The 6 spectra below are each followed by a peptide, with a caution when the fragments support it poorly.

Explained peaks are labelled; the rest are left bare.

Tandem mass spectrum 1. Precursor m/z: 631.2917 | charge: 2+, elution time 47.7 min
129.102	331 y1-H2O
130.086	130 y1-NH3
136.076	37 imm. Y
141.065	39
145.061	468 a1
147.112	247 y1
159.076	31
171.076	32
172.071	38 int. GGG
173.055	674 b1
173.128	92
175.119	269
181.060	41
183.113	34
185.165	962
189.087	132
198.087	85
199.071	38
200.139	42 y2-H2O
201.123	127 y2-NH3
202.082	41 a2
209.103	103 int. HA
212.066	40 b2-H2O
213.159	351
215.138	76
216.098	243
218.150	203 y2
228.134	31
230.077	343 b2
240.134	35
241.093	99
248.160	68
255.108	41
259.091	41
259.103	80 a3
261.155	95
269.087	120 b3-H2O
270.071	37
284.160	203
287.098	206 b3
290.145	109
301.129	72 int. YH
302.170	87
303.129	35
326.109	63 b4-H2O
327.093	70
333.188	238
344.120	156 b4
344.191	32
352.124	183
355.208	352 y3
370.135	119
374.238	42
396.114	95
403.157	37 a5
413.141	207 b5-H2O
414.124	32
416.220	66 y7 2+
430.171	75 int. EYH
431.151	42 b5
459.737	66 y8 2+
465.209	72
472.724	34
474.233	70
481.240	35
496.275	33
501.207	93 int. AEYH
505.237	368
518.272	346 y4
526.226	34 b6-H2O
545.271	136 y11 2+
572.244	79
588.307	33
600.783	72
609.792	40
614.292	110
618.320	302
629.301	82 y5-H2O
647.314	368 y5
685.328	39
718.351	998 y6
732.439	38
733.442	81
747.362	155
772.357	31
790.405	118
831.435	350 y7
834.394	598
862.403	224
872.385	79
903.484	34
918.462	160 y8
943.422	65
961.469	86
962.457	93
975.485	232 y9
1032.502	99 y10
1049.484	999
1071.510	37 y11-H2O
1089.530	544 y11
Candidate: [Carbamyl]-EGGGSLAEYHAK
Estimated probability: 85%
Other contenders: nothing close
Explained intensity: 49%
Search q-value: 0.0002
Neutral mass: 1260.569 Da
Order taken from the database: none

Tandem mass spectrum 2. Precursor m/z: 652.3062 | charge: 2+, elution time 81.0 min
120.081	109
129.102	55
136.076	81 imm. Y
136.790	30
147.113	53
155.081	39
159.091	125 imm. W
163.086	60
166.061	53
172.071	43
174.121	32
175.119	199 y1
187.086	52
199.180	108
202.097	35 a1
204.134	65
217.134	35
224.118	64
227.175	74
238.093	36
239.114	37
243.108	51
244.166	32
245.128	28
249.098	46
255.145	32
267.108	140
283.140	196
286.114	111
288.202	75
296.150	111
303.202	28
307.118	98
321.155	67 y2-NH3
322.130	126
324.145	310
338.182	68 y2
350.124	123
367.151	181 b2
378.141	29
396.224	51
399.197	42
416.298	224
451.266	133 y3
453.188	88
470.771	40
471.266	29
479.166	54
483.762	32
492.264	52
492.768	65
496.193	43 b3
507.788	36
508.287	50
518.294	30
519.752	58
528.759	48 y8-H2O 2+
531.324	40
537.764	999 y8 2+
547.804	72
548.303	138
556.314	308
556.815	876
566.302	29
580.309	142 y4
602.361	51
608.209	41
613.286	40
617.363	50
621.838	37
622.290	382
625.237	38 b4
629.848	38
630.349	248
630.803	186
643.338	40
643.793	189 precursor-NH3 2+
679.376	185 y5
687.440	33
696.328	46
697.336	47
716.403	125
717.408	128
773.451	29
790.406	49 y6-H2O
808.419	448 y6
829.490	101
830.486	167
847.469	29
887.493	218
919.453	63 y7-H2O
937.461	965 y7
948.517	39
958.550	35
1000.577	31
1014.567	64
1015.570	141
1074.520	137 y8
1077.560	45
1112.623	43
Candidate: [Carbamyl]-WHEEVEIYR
Estimated probability: 90%
Other contenders: nothing close
Explained intensity: 37%
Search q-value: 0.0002
Neutral mass: 1302.598 Da
Order taken from the database: none

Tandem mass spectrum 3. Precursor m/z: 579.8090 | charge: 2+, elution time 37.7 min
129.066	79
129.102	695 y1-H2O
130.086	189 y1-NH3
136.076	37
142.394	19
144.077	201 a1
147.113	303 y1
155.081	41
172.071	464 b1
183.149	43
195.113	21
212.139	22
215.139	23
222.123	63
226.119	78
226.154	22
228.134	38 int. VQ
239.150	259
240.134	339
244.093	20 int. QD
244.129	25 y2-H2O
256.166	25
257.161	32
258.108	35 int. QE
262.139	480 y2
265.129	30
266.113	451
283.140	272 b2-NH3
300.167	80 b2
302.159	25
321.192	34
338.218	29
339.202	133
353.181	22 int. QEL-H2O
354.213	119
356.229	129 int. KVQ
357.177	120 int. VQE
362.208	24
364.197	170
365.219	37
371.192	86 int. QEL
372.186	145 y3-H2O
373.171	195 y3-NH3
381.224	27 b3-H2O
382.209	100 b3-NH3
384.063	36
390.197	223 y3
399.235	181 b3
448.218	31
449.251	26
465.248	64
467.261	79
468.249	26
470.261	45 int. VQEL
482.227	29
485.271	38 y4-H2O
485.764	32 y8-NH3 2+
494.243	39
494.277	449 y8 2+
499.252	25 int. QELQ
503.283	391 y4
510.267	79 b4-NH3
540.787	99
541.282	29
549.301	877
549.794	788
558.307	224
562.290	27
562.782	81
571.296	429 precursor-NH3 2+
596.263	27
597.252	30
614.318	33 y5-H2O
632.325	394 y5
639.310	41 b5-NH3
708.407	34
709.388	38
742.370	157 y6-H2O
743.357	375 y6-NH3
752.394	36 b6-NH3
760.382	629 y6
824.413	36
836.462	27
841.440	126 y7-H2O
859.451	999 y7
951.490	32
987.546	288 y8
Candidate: [Carbamyl]-QKVQELQDK
Estimated probability: 80%
Other contenders: nothing close
Neutral mass: 1157.603 Da

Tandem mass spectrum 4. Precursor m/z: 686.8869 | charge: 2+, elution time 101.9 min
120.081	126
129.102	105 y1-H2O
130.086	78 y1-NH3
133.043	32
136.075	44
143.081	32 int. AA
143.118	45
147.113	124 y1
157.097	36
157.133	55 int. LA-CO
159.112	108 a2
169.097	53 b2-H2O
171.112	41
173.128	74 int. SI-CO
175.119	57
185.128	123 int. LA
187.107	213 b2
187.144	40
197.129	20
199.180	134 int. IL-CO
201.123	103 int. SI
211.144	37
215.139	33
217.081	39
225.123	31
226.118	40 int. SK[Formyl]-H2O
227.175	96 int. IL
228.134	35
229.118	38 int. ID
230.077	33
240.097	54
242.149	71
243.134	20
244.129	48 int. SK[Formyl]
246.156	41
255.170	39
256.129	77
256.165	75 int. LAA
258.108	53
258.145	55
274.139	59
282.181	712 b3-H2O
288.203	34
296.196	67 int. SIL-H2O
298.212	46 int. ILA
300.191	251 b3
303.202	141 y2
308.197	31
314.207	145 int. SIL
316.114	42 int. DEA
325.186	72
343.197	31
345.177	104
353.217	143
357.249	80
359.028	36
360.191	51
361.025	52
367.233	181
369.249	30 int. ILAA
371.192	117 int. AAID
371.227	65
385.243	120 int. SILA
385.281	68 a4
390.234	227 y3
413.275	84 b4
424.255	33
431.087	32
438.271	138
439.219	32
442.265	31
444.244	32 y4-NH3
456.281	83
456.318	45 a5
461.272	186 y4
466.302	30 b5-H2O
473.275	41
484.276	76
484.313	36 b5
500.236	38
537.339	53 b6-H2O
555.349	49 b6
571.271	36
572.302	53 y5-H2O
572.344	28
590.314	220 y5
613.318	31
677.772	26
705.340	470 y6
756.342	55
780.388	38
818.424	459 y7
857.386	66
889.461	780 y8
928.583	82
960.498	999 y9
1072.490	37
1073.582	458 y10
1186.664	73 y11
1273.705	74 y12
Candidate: VSILAAIDEASK[Formyl]K
Estimated probability: 90%
Other contenders: nothing close
Explained intensity: 72%
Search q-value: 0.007
Neutral mass: 1371.759 Da
Order taken from the database: none

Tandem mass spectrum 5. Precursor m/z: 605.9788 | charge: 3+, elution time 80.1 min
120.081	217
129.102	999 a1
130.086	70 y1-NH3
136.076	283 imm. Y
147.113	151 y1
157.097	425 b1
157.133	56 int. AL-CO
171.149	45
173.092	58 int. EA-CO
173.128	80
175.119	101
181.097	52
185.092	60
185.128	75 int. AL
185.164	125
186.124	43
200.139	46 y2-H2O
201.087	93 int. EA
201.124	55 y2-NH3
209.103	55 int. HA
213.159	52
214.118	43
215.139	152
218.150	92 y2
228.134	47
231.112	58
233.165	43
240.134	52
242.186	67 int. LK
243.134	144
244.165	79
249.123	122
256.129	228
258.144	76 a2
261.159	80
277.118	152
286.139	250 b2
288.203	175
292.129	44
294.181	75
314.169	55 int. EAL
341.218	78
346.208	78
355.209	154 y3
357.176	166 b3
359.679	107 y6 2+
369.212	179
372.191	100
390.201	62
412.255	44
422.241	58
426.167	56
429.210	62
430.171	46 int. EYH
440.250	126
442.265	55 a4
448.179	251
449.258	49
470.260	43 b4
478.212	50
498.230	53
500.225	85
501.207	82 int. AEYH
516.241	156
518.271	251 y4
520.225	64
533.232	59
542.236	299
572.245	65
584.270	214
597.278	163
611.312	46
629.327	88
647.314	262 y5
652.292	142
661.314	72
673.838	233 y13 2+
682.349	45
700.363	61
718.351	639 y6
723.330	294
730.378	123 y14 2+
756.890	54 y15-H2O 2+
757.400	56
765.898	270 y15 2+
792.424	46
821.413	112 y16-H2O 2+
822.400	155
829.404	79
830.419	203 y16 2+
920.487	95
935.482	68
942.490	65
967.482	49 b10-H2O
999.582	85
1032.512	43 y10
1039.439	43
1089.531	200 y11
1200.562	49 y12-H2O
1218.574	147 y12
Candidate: [Carbamyl]-LEALKEGGGSLAEYHAK
Estimated probability: 90%
Other contenders: nothing close
Explained intensity: 51%
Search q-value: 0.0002
Neutral mass: 1814.915 Da
Order taken from the database: G8-L11

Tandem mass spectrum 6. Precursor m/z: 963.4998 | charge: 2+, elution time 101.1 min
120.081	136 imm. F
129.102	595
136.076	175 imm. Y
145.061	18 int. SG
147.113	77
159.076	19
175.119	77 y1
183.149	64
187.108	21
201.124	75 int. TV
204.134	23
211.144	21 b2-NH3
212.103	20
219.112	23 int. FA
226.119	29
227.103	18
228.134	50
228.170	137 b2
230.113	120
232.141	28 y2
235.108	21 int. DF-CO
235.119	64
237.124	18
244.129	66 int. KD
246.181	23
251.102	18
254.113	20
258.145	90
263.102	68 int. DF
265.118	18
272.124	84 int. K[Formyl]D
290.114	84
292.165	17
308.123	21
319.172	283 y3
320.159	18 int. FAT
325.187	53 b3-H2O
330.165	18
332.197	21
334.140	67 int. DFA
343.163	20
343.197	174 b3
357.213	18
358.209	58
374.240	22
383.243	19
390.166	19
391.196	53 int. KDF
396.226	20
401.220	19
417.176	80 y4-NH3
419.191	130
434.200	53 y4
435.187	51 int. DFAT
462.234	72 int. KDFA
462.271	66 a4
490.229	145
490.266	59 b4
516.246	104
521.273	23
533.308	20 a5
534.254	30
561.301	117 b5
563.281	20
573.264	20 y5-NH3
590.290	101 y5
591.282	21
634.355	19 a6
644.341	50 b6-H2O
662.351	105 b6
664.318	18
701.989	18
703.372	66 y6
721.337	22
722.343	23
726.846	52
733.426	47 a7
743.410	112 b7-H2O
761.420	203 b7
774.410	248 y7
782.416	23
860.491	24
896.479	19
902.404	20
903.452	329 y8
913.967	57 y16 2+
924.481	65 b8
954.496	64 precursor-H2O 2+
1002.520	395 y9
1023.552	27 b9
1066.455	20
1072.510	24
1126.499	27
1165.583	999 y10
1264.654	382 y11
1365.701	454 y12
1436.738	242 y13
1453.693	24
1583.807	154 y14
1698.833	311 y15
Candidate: VKDFATVYVEAIK[Formyl]DSGR
Estimated probability: 90%
Other contenders: nothing close
Explained intensity: 73%
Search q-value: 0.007
Neutral mass: 1924.985 Da
Order taken from the database: none

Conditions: Sample source (organism): Homo sapiens. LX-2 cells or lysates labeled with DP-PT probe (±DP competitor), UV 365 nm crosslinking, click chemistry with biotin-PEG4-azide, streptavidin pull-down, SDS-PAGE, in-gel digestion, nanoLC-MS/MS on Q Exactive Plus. The peptides come from proteins digested with trypsin. MS/MS fragmentation: HCD.